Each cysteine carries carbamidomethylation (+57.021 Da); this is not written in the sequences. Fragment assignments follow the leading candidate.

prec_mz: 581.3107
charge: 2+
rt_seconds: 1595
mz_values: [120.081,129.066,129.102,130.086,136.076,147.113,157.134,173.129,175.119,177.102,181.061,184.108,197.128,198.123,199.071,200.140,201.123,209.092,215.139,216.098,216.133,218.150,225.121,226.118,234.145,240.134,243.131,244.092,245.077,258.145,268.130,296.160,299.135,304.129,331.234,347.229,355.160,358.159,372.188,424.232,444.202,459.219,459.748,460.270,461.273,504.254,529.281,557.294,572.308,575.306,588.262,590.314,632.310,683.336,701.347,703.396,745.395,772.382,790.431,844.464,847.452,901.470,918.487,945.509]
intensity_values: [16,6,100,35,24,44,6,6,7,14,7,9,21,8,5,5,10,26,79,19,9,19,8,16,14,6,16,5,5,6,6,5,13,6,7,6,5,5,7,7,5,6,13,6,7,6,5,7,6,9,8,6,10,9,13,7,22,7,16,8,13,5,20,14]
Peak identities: y1-H2O 129.102, y1 147.113, y1-NH3 130.086, b2-NH3 226.118, y7 790.431, y2 234.145, b6 701.347, y2-H2O 216.133, b6-H2O 683.336, y6 703.396, y4 461.273, b3 372.188, b4 459.219, y5 590.314, b5 572.308, y3 347.229, b3-NH3 355.160, y8-H2O 901.470
Possible peptides:
1. NKESIENLSK, very high
Elemental formula: C48H84N14O19; Bonds covered: 7 of 9; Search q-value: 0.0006; Stretches of unproven order: N1-E3

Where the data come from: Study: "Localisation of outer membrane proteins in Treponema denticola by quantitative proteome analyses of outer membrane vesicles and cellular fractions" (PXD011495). Source organism: Treponema denticola ATCC 35405. Protease: trypsin. Instrument for these spectra: Q Exactive.